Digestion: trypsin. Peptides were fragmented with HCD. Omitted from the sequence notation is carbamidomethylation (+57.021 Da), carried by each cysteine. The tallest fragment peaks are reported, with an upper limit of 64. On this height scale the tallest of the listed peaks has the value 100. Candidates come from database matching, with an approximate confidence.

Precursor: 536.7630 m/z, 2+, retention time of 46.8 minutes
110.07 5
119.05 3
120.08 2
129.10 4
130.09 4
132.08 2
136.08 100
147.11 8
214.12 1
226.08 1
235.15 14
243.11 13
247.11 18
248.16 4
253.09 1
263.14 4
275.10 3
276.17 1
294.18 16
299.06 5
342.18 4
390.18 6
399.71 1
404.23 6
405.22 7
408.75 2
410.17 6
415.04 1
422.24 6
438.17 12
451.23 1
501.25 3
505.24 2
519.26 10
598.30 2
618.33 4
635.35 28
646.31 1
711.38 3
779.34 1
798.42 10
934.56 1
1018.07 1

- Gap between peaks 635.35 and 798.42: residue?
  A residue mass of 163.06, that of tyrosine (Y), matches the observed gap of 163.07.

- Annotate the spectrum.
  120.08 imm(F), 129.10 y1-H2O, 130.09 y1-NH3, 136.08 imm(Y), 147.11 y1, 214.12 int. VN, 235.15 int. YV-CO, 243.11 int. NQ, 247.11 a2, 263.14 int. YV, 275.10 b2, 276.17 y2-H2O, 294.18 y2, 342.18 int. VNQ, 390.18 int. NQF, 399.71 y6++, 404.23 y3-H2O, 405.22 y3-NH3, 410.17 a3, 422.24 y3, 438.17 b3, 505.24 int. YVNQ, 519.26 y4-NH3, 618.33 y5-NH3, 635.35 y5, 779.34 b6, 798.42 y6

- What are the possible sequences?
  [Gln->pyro-Glu]-QYYVNQFK
Confidence in the match: 99%

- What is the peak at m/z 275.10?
  m/z 275.10 is identified as b2, representing the first 2 residues (QY), charge 1+.

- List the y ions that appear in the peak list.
  y1, y2, y3, y5 and y6.

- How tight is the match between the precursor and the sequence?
  Calculated m/z 536.7585 implies an error of +8.3 ppm.

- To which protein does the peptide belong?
  RalBP1-associated Eps domain-containing protein 1 (REPS1, Q96D71), residues 287 to 294.